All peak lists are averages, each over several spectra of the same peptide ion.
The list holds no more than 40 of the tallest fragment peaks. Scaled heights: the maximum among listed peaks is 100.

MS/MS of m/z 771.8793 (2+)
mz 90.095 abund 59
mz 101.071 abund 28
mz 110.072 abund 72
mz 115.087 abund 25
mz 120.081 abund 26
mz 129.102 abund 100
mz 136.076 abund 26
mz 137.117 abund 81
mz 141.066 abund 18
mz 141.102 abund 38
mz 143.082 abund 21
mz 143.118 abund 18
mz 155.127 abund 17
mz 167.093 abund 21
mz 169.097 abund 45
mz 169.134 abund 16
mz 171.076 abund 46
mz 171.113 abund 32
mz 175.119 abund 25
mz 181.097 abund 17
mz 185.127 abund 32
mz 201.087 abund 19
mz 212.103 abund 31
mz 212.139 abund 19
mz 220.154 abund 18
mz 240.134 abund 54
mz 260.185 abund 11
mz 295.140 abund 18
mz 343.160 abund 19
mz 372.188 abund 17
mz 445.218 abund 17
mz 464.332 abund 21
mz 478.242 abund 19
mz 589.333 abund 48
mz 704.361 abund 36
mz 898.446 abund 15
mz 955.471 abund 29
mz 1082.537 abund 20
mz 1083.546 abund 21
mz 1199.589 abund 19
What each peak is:
589.333 → y4
704.361 → y5
185.127 → y1
212.103 → b3-H2O
101.071 → Q immonium
136.076 → Y immonium
115.087 → a2
143.082 → b2
1083.546 → y8
Interpretation: AASTENEK[Label:13C(6)15N(2)]DLYQR[Label:13C(6)15N(4)]
Conf.: very likely
Other contenders: n/a
PTMs: a heavy SILAC label on K8 and a heavy SILAC label on R13
Elemental formula: C51[13C]12H101N13[15N]6O25
Share of listed intensity explained: 22%
Backbone bonds with an ion: 5 of 12
Protein: Respiratory nitrate reductase 1 beta chain (narH, P11349)
Protein positions: 283-295
Taxon: Escherichia coli

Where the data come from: Origin (species): Escherichia coli. Fragmentation: HCD.